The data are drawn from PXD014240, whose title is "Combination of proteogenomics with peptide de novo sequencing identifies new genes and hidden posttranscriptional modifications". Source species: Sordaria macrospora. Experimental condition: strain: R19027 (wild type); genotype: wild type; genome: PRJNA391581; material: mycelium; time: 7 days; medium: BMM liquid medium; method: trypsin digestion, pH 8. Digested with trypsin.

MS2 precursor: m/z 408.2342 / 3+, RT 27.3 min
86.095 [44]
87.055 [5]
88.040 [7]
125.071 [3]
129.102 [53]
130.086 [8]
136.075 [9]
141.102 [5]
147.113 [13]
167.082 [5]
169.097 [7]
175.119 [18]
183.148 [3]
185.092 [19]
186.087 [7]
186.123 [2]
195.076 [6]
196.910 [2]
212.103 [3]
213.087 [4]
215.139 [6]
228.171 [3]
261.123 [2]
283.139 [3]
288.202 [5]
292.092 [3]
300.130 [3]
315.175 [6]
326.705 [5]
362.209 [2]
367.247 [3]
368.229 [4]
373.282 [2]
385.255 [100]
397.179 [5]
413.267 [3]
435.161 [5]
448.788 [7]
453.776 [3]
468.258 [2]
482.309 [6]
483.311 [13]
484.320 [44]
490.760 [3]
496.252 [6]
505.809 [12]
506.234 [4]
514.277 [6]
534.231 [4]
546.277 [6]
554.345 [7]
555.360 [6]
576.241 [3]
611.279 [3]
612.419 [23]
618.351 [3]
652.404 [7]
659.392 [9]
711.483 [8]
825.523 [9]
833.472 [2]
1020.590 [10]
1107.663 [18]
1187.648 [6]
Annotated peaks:
m/z 175.119: y1 +R
m/z 288.202: y2 +L
m/z 385.255: y3 +P
m/z 484.320: y4 +V
m/z 612.419: y5 +K
m/z 711.483: y6 +V
m/z 825.523: y7 +N
m/z 413.267: y7++
m/z 448.788: y8++ +A
m/z 505.809: y9++ +N
m/z 1107.663: y10 +P
m/z 213.087: b2 +DP
m/z 611.279: b6
m/z 367.247: y3-H2O
m/z 368.229: y3-NH3
m/z 195.076: b2-H2O
m/z 88.040: a1
m/z 185.092: a2
m/z 186.087: int NA
m/z 212.103: int PN
m/z 228.171: int VK
m/z 283.139: int PNA
m/z 300.130: int NAN
m/z 496.252: int PNANV
m/z 86.095: Imm-L/I
m/z 87.055: Imm-N
Sequence: DPNANVKVPLR - secure
Modified residues: none | Formula: C53H91N17O16 | Calculated monoisotopic mass: 1221.6830 Da | Bond coverage: 10 of 10 | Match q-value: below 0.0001 | Source protein: PABS domain-containing protein (SMACR_06606, A0A8S8ZQ55) | Protein positions: 247-257 | Taxon: Sordaria macrospora